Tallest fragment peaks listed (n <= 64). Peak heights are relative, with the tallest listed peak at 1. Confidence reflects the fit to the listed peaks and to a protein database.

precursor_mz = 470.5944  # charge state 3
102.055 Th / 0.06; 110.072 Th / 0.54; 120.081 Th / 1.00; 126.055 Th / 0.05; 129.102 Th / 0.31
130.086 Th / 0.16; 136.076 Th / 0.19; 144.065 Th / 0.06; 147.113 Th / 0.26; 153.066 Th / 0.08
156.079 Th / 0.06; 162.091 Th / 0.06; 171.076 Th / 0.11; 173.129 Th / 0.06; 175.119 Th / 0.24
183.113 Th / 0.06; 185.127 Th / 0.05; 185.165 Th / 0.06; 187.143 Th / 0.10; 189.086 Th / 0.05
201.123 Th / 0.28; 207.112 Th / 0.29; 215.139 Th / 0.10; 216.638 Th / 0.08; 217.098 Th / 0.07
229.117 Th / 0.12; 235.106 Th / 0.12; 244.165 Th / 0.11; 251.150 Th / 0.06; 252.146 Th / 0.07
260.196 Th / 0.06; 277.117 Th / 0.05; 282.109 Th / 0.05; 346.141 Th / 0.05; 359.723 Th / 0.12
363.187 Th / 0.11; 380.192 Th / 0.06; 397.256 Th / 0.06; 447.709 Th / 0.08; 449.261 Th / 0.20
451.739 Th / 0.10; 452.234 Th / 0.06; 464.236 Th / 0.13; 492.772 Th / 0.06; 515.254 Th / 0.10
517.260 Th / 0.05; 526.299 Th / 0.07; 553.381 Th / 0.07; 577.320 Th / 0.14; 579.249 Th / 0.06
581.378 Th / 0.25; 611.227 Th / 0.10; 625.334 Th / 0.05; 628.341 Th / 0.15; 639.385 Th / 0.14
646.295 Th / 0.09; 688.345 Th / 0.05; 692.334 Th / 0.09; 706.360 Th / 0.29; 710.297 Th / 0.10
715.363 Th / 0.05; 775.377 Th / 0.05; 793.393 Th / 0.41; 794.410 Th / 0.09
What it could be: {"RLTPLHLEM[Oxidation]QR": "90%"}
Mods: oxidation on M9; Chemical formula: C60H104N20O17S; Intensity explained: 23%; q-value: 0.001; Protein match: Cell cycle and apoptosis regulator protein 2 (Ccar2, Q8VDP4); Protein positions: 894-904; Neutral mass: 1408.761 Da
Peak labels: 102.055 = imm. E; 110.072 = imm. H; 175.119 = y1; 217.098 = y3-NH3^2; 359.723 = b6^2; 449.261 = precursor-CH4SO^3; 515.254 = y4-CH4SO; 553.381 = a5; 579.249 = y4; 581.378 = b5; 628.341 = y5-CH4SO; 692.334 = y5
Probably mixed in: FSELTSEK, charge 2, m/z 470.73; its peaks: 147.113 = y1; 235.106 = b2; 363.187 = y3; 464.236 = y4; 577.320 = y5; 706.360 = y6; 793.393 = y7

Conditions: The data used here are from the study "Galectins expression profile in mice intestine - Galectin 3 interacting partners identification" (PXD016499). Organism: Mus musculus. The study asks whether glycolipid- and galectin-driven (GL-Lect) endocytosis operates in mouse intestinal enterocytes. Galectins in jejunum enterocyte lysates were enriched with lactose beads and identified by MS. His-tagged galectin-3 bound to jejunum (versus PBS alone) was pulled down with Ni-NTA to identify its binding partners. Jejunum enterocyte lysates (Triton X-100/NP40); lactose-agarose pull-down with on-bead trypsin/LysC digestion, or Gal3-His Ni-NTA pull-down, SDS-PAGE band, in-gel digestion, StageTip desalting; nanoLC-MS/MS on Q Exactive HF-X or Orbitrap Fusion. Recorded for this sample: strain: C57BL/6; material: jejunum enterocytes. Protease: trypsin. Peptide fragmentation: HCD.